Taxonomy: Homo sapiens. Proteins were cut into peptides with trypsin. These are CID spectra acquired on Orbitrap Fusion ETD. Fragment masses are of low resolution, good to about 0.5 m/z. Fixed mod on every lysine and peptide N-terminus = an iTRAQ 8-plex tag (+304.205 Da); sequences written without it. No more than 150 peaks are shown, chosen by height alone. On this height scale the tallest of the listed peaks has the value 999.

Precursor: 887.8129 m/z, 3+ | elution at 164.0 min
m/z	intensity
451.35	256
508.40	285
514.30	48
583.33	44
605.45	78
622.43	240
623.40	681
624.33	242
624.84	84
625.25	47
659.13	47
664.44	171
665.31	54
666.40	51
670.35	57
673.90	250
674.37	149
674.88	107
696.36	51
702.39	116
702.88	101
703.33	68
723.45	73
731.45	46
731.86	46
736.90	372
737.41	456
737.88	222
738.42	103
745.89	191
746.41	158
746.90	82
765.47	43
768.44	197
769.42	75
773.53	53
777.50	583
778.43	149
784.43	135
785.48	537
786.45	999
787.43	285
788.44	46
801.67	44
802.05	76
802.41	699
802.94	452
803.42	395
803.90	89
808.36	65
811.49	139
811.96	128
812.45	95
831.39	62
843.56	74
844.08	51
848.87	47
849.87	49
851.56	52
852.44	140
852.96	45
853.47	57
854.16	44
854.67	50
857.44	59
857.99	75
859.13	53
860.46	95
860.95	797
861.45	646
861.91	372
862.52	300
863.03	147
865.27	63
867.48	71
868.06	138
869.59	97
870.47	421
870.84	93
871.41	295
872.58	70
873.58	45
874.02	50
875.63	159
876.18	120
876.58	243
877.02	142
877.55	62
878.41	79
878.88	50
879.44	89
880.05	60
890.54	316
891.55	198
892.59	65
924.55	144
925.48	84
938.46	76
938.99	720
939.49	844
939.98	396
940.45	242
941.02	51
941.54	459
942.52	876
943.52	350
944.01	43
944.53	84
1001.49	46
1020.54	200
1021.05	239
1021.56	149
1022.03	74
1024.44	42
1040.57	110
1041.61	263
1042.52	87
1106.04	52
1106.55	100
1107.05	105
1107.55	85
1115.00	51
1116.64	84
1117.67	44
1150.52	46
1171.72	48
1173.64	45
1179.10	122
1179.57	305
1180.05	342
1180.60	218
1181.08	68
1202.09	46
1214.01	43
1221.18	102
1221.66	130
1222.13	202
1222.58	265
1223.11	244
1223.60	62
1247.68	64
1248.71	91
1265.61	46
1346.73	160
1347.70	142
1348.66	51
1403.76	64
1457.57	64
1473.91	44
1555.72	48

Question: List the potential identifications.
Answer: DMIILPEMVGSMVGVYNGK (confident)

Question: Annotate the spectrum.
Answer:
- 451.35: y1
- 508.40: y2
- 622.43: y3
- 785.48: y4
- 941.54: y6
- 1040.57: y7
- 1171.72: y8
- 773.53: y12(2+)
- 664.44: b3
- 777.50: b4
- 890.54: b5
- 1116.64: b7
- 1247.68: b8
- 1346.73: b9
- 673.90: b9(2+)
- 1403.76: b10
- 702.39: b10(2+)
- 745.89: b11(2+)
- 811.49: b12(2+)
- 860.95: b13(2+)
- 939.49: b15(2+)
- 1020.54: b16(2+)
- 768.44: y4-NH3
- 924.55: y6-NH3
- 736.90: b11-H2O(2+)
- 802.41: b12-H2O(2+)
- 665.31: b3 isotope
- 769.42: y4-NH3 isotope
- 778.43: b4 isotope
- 891.55: b5 isotope
- 925.48: y6-NH3 isotope
- 1117.67: b7 isotope
- 1347.70: b9 isotope

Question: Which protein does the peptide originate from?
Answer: Small ribosomal subunit protein uS19 (RPS15, P62841), residues 82 to 100.

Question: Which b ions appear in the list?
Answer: b3, b4, b5, b7, b8, b9, b10, b11, b12, b13, b15 and b16.

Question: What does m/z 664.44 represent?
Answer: The signal at m/z 664.44 corresponds to b3, namely the first 3 residues (DMI), charge 1+.